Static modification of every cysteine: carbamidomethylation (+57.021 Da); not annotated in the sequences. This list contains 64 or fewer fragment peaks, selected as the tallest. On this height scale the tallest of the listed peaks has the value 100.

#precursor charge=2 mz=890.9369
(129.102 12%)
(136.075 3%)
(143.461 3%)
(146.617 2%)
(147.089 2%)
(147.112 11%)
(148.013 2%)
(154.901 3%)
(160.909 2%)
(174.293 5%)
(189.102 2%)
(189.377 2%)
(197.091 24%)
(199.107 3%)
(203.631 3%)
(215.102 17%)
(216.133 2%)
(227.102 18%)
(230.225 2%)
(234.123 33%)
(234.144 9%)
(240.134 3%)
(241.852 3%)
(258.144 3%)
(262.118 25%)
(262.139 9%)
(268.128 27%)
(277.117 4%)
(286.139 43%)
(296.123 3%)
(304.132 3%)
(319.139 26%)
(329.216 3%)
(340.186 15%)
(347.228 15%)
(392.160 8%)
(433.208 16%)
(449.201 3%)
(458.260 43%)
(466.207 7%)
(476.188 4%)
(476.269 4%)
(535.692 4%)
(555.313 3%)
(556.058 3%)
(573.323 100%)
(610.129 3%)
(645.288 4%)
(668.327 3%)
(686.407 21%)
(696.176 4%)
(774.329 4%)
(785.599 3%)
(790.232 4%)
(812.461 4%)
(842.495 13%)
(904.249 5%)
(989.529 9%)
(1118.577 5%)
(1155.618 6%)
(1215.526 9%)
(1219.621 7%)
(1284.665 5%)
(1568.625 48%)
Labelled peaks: {"y1-H2O": 129.102, "y1": 147.112, "b2-H2O": 197.091, "int(PE-CO)": 199.107, "b2": 215.102, "y2-H2O": 216.133, "int(PE)": 227.102, "y2": 234.144, "a3": 258.144, "b3-H2O": 268.128, "int(FE)": 277.117, "b3": 286.139, "int(M(ox)GV)": 304.132, "y3-H2O": 329.216, "int(LPE)": 340.186, "y3": 347.228, "b4": 433.208, "int(TAFE)": 449.201, "y4-H2O": 458.260, "y4": 476.269, "y5-H2O": 555.313, "y5": 573.323, "b6-H2O": 645.288, "y6": 686.407, "b7-H2O": 774.329, "y8": 842.495, "y9": 989.529, "y10": 1118.577, "y11-CH4SO": 1155.618, "y11": 1219.621, "y12-CH4SO": 1284.665}
Assignment: (ac)-ATAFETEM(ox)GVLPELSK
Posterior probability: 0.99
PTMs: acetylation on the N-terminus and oxidation on M8; Share of listed intensity explained: 65%; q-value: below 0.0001; Measured neutral mass: 1779.859 Da

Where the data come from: Sample organism: Schistosoma mansoni. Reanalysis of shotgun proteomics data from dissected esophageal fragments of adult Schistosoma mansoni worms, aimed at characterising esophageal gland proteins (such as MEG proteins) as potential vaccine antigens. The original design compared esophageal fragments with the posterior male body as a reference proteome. Sample conditions: material: esophageal fragment of adult worm; time: adult, 45 days after mouse infection. The proteins had been digested by trypsin. Acquisition was done on Q Exactive HF.